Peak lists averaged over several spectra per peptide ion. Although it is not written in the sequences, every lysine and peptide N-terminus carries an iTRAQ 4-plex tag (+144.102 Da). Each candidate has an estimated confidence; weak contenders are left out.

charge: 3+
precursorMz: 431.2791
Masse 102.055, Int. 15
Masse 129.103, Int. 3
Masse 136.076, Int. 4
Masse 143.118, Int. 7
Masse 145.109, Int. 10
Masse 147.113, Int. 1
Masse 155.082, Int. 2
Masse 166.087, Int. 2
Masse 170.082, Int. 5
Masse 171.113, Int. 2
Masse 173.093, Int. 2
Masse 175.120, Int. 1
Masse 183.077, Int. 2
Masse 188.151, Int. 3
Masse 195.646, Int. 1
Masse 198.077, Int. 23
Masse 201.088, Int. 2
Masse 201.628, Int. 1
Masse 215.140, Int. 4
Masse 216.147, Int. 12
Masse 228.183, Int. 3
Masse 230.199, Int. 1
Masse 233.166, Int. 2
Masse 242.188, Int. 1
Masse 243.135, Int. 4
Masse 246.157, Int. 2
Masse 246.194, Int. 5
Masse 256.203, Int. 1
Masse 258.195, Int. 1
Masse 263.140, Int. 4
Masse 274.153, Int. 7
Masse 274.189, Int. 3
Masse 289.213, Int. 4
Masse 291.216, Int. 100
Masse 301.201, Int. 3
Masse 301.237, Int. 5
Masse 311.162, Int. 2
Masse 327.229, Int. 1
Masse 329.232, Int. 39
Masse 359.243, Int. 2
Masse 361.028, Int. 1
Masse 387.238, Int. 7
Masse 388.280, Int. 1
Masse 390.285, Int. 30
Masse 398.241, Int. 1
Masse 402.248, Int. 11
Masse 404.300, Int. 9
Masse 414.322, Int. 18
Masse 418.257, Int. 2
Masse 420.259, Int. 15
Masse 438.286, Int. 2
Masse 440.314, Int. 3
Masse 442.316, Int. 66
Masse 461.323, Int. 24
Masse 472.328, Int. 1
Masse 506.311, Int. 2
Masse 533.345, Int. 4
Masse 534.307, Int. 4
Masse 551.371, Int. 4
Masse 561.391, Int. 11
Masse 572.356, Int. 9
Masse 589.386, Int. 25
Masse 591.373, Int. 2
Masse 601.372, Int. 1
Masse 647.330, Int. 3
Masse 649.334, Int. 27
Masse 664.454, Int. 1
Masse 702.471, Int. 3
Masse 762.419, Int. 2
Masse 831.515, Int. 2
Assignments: 102.055 = E immonium, 143.118 = int(AV-CO), 145.109 = whole tag, 171.113 = int(AV), 173.093 = int(EA-CO), 183.077 = int(EA-H2O), 188.151 = a1, 195.646 = y2++, 201.088 = int(EA), 215.140 = int(LE-CO), 216.147 = b1, 243.135 = int(LE), 274.189 = y1-NH3, 291.216 = y1, 301.237 = a2, 329.232 = b2, 390.285 = y2, 414.322 = a3, 442.316 = b3, 461.323 = y3, 561.391 = a4, 572.356 = y4-H2O, 589.386 = b4, 702.471 = b5, 831.515 = b6
What it could be:
1. ALLFLEAVK, 0.99
Molecular formula: C57[13C]6H106N12[15N]2O14
Monoisotopic mass: 1290.8155 Da
Intensity explained: 68%
Bond coverage: 8 of 8
Residues whose order the peaks leave open: none

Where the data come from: This one is from Plasmodium falciparum. Fragmentation = HCD.